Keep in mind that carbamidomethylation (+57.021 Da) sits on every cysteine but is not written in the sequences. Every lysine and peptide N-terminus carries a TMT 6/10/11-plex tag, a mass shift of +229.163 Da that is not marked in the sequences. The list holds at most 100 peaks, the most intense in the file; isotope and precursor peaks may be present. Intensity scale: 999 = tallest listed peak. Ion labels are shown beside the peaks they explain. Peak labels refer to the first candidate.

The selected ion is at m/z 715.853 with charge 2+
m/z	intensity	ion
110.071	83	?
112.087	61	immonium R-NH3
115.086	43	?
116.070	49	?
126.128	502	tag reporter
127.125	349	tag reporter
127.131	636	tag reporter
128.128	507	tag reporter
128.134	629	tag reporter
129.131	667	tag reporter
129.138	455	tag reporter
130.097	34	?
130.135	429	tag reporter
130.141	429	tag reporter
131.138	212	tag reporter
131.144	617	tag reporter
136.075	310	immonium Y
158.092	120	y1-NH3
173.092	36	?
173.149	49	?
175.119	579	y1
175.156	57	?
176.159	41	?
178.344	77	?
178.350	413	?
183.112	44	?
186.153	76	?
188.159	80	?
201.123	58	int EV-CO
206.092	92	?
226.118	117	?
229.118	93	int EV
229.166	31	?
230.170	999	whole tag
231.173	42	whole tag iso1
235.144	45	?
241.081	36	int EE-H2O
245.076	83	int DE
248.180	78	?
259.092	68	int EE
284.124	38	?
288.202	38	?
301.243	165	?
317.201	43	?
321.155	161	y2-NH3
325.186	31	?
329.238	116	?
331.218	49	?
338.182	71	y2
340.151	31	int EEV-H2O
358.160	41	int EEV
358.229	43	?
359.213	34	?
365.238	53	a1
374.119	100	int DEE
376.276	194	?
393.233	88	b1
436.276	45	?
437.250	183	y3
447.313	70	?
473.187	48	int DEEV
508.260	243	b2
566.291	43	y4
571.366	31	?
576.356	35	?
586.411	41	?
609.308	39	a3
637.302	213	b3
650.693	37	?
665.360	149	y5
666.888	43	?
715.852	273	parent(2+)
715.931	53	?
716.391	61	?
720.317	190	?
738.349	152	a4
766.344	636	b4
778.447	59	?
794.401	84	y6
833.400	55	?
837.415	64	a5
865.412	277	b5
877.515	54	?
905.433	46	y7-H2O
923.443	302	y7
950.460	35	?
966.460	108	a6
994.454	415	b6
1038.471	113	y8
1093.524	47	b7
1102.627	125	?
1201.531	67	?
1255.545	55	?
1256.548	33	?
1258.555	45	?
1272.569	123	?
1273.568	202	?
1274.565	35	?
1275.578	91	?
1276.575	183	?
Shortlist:
1) YDEEVEVYR, confident
Elemental formula: C61[13C]4H96N13[15N]O22; Monoisotopic mass: 1429.6928 Da; Matched intensity: 75%; Backbone bonds with an ion: 8 of 8; From protein: Transmembrane protein 201 (TMEM201, Q5SNT2); Species: Homo sapiens; Precursor neutral mass: 1429.691 Da; Residues whose order the peaks leave open: none

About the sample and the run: The study's record names Homo sapiens and Mus musculus. Experimental condition: material: patient-derived xenograft tumor; clinical group: ER-positive breast cancer; fraction: 04. The protein sample was treated with trypsin for digestion. Precursors were fragmented using HCD; instrument: LTQ Orbitrap.